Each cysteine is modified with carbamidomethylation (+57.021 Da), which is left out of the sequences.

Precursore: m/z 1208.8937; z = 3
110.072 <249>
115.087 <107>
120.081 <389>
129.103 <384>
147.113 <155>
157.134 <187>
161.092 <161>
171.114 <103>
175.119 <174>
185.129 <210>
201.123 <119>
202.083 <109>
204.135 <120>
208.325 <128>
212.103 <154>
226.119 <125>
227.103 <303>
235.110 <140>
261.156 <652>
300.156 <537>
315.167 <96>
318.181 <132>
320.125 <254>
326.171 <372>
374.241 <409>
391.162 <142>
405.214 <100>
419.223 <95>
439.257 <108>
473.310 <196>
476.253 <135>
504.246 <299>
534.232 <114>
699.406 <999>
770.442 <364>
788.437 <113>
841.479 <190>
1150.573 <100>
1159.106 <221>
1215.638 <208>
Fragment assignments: none made
Rank 1: no confident match

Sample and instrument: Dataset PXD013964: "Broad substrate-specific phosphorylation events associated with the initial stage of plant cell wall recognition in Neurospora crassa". Biological source: Neurospora crassa. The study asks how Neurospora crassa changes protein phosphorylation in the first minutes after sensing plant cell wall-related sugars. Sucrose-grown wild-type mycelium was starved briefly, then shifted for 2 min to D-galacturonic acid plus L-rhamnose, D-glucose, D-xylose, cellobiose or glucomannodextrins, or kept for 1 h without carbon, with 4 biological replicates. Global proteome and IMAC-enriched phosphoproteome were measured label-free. Experimental condition: strain: FGSC 2489; genotype: wild type; medium: Vogel's salts, pre-grown on 2% sucrose; treatment: no carbon; time: 1 hour; extract: IMAC phosphopeptide enrichment. Data acquired on Q Exactive.